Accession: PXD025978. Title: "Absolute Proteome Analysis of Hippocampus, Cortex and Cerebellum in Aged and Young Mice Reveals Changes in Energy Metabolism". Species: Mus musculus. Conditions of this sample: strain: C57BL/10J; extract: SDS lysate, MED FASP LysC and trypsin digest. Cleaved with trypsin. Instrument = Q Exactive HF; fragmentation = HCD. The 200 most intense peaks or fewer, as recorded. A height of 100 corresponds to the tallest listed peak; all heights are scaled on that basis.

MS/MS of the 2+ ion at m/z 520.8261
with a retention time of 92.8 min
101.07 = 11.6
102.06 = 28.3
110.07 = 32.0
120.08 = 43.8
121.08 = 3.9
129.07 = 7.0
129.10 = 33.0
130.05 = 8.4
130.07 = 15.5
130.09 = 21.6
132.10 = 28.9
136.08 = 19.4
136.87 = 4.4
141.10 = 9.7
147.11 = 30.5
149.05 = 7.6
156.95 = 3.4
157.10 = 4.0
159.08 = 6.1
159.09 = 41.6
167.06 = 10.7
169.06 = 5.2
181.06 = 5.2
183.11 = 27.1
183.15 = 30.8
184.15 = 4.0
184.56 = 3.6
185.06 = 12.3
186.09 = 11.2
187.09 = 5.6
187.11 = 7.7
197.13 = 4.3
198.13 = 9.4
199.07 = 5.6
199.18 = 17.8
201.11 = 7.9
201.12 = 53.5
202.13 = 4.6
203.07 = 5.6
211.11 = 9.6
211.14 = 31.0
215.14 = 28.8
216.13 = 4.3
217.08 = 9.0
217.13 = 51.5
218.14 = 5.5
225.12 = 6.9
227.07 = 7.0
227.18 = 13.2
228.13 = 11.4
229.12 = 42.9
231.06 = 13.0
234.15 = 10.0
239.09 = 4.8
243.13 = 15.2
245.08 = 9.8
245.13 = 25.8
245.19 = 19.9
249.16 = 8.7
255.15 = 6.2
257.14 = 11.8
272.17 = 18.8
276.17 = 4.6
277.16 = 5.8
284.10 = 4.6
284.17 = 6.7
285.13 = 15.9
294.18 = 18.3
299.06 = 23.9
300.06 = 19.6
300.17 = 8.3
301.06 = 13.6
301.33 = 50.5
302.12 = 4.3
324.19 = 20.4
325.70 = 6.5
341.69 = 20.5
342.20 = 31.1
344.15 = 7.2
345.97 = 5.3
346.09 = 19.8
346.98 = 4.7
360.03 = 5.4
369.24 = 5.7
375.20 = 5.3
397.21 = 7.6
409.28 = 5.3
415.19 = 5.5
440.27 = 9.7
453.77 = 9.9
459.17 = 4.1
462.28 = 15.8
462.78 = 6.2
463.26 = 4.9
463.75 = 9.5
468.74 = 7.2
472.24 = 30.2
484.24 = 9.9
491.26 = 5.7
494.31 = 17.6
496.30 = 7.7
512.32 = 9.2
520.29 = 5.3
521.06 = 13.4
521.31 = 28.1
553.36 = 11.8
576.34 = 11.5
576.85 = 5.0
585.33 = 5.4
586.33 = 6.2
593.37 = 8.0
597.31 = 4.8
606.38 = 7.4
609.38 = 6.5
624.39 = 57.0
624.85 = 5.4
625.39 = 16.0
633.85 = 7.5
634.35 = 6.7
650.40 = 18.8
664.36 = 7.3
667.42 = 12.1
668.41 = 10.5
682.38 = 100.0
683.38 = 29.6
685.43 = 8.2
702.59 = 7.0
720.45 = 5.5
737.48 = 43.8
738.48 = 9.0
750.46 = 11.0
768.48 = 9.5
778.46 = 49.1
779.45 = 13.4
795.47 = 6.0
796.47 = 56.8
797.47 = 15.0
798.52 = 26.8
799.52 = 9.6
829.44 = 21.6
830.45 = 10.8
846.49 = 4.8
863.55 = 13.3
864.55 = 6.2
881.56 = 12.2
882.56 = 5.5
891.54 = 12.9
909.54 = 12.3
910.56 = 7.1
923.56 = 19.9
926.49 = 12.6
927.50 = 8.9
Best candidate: ELLRVGQLL (very strong)
Modified residues: none
Formula: C47H85N13O13
Precursor error: -1.3 ppm
Cleavages seen: 6 of 8
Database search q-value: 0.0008
Protein match: ATP synthase peripheral stalk subunit OSCP, mitochondrial (Atp5po, Q9DB20)
Location: 61-69
Peptide ends: one end was not made by the enzyme
Fragment assignments: 101.07 imm. Q, 102.06 a1, 132.10 y1, 215.14 a2, 225.12 b2-H2O, 227.18 y2-H2O, 243.13 b2, 245.19 y2, 325.70 b6-H2O++, 494.31 b4-H2O, 512.32 b4, 593.37 b5-H2O, 650.40 b6-H2O, 668.41 b6, 685.43 y6, 768.48 a7, 778.46 b7-H2O, 779.45 b7-H2O isotope, 796.47 b7, 797.47 b7 isotope, 798.52 y7, 799.52 y7 isotope, 881.56 a8, 882.56 a8 isotope, 891.54 b8-H2O, 909.54 b8